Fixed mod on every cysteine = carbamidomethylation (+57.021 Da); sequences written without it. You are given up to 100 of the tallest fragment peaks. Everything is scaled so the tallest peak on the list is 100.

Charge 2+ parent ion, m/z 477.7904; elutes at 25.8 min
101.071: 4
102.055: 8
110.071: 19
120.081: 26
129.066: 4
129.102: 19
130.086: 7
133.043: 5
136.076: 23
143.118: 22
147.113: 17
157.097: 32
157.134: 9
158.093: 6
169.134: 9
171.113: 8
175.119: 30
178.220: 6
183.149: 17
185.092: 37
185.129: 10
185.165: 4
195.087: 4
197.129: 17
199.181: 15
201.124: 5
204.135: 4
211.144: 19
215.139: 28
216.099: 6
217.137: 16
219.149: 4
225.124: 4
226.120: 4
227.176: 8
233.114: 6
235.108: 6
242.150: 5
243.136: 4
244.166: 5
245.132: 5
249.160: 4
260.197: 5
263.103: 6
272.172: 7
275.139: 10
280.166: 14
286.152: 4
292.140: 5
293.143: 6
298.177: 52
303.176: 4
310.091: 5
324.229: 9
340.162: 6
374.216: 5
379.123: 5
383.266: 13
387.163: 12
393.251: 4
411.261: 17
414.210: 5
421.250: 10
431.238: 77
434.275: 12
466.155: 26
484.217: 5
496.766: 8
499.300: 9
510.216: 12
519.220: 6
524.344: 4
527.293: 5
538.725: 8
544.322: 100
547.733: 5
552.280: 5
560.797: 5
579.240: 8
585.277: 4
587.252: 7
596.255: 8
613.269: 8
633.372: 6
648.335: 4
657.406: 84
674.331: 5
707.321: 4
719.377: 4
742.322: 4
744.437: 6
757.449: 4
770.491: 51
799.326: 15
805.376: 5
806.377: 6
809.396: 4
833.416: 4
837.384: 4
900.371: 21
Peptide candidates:
  SPLLLGAQR (99%)
Molecular formula: C42H75N13O12 | Theoretical neutral mass: 953.5658 Da | Precursor error: +0.5 ppm | Explained intensity: 54% | Bond coverage: 8 of 8 | Stretches of unproven order: none
Matched peaks:
mz,ion
101.07,imm(Q)
129.07,internal GA
143.12,internal LG-CO
157.10,a2+
158.09,y1-NH3+
171.11,internal LG
175.12,y1+
183.15,internal PL-CO
185.09,b2+
199.18,internal LL-CO
211.14,internal PL
227.18,internal LL
242.15,internal LGA
280.17,b3-H2O+
286.15,y2-NH3+
298.18,b3+
303.18,y2+
324.23,internal PLL
374.22,y3+
383.27,a4+
393.25,b4-H2O+
411.26,b4+
414.21,y4-NH3+
431.24,y4+
434.28,y8++
524.34,b5+
527.29,y5-NH3+
544.32,y5+
657.41,y6+
770.49,y7+

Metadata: Source species: Homo sapiens. HEK-293T cells transfected with Flag-CDK4 or Flag empty vector for 48 h, NP-40 lysis, Flag M2-agarose immunoprecipitation, SDS-PAGE, in-gel digestion; Orbitrap Fusion Lumos LC-MS/MS. Sample details: strain: HEK-293T; material: cells; genotype: Flag-CDK4 overexpression; treatment: anti-Flag immunoprecipitation; time: 48 h after transfection; extract: Flag M2-agarose pull-down, SDS-PAGE. The digesting enzyme was trypsin. Peptides were fragmented with HCD and the spectra were recorded on Orbitrap Fusion Lumos.